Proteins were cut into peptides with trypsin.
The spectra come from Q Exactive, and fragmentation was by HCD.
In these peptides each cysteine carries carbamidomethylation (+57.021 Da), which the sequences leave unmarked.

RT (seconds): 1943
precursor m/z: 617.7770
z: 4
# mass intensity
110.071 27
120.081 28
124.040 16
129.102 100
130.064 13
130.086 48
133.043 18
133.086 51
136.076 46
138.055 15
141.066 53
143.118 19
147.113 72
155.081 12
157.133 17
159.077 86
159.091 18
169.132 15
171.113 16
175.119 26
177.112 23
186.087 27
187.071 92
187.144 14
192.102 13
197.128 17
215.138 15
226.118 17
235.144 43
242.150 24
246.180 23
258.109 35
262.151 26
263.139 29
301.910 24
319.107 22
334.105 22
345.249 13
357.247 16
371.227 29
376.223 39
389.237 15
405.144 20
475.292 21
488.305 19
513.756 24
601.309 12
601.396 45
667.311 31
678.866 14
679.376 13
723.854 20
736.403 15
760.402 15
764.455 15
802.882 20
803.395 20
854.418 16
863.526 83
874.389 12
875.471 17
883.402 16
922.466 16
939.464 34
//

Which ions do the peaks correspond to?
y1 at 147.113; y2 at 246.180; y3 at 345.249; y6 at 760.402; y8 2+ at 513.756; y11 2+ at 667.311; y12 2+ at 723.854; y14 2+ at 802.882; y16 2+ at 939.464; b2 at 187.071; b3 at 258.109; y1-H2O at 129.102; y1-NH3 at 130.086; y15-NH3 2+ at 874.389; a2 at 159.077; internal CGT at 319.107; internal DAM(+15.99) at 334.105; internal ADAM(+15.99) at 405.144; immonium H at 110.071; immonium C(cam) at 133.043; immonium Y at 136.076

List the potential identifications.
* GEADAM(+15.99)ICGTIGSYHEHYDVVK, 0.99

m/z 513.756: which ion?
The identity of the m/z 513.756 peak is y8 2+: the last 8 residues (HEHYDVVK), charge 2+.

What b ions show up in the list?
b2 and b3.

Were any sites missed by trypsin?
Missed sites: 0.

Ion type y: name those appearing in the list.
y1, y2, y3, y6, y8, y11, y12, y14 and y16.